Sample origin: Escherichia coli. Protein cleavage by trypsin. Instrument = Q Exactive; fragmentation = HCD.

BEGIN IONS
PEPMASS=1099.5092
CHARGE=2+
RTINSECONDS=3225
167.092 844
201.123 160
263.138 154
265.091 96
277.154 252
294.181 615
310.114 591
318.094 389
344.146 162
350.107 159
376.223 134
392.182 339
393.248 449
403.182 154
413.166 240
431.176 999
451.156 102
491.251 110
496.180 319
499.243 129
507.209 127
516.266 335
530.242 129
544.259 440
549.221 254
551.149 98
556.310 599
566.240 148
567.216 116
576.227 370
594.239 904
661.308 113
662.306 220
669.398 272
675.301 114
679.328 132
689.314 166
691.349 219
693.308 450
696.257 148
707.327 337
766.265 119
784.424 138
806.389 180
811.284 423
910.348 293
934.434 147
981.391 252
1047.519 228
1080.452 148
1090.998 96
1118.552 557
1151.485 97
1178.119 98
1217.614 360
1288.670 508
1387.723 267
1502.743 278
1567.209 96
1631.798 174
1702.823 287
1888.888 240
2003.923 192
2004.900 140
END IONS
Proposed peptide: H[Carbamidomethyl]DGEAEDVAVALNEQYQPR - 45%; [Carbamidomethyl]-HDGEAEDVAVALNEQYQPR - 40%
The doubt is over which residue is modified.
Source protein: Glycine--tRNA ligase beta subunit (glyS, P67031) | Residues: 419-437 | Taxon: Escherichia coli | Measured neutral mass: 2197.004 Da
Peaks accounted for (best match): 691.35 is y5 | 934.43 is y7 | 1047.52 is y8 | 1118.55 is y9 | 1217.61 is y10 | 1288.67 is y11 | 1387.72 is y12 | 1502.74 is y13 | 1631.80 is y14 | 1702.82 is y15 | 1888.89 is y17 | 2003.92 is y18 | 310.11 is b2 | 496.18 is b4 | 567.22 is b5 | 696.26 is b6 | 811.28 is b7 | 910.35 is b8 | 981.39 is b9 | 1080.45 is b10 | 1151.49 is b11 | 167.09 is a1 | 1091.00 is prec-NH3^2 | 344.15 is int EDV